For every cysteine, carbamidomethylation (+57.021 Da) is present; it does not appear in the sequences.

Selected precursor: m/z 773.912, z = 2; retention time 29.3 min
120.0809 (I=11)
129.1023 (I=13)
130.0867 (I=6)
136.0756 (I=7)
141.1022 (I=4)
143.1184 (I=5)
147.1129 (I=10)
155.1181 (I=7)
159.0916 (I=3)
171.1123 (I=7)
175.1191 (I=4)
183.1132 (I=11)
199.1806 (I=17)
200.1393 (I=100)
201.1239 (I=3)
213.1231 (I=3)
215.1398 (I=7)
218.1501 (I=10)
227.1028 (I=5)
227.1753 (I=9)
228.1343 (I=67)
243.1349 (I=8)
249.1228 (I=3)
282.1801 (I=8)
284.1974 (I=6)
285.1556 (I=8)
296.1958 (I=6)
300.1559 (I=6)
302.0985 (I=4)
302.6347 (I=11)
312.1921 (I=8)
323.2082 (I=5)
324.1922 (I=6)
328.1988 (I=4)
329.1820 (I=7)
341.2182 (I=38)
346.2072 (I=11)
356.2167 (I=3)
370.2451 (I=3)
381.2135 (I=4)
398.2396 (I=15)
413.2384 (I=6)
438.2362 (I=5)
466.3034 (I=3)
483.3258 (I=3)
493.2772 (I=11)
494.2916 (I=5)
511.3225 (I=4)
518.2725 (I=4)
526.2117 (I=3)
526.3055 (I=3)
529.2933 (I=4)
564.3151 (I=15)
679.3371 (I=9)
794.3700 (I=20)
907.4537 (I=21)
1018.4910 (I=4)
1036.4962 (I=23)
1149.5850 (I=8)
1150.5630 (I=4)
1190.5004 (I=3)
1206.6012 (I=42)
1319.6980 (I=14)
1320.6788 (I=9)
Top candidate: NLLGLEIDDAFQAK 0.99
Calculated mass: 1545.8039 Da; Explained intensity: 79%; Backbone bonds with an ion: 12 of 13; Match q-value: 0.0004; Source protein: 2-carboxy-D-arabinitol-1-phosphatase (BRADI_4g39570v3, I1ITE0); Position in protein: 355-368; Measured neutral mass: 1545.809 Da
Peak assignments:
mz,ion
120.0809,imm. F
129.1023,y1-H2O
130.0867,y1-NH3
143.1184,LG-CO internal
147.1129,y1
171.1123,LG internal
199.1806,LL-CO internal
200.1393,a2
201.1239,y2-NH3
215.1398,LE-CO internal
218.1501,y2
227.1753,LL internal
228.1343,b2
243.1349,LE internal
284.1974,LLG internal
300.1559,GLE internal
302.0985,DDA internal
323.2082,b3-H2O
324.1922,b3-NH3
328.1988,y3-H2O
329.1820,y3-NH3
341.2182,b3
346.2072,y3
356.2167,LEI internal
370.2451,a4
381.2135,b4-NH3
398.2396,b4
413.2384,LGLE internal
483.3258,a5
493.2772,y4
511.3225,b5
564.3151,y5
679.3371,y6
794.3700,y7
907.4537,y8
1018.4910,y9-H2O
1036.4962,y9
1149.5850,y10
1206.6012,y11

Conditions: Origin (species): Brachypodium distachyon. The sample: material: leaf; health: healthy; extract: co-immunoprecipitation eluate, in-gel trypsin digest. The protease used was trypsin. Fragment spectra were generated by HCD and measured on Q Exactive HF.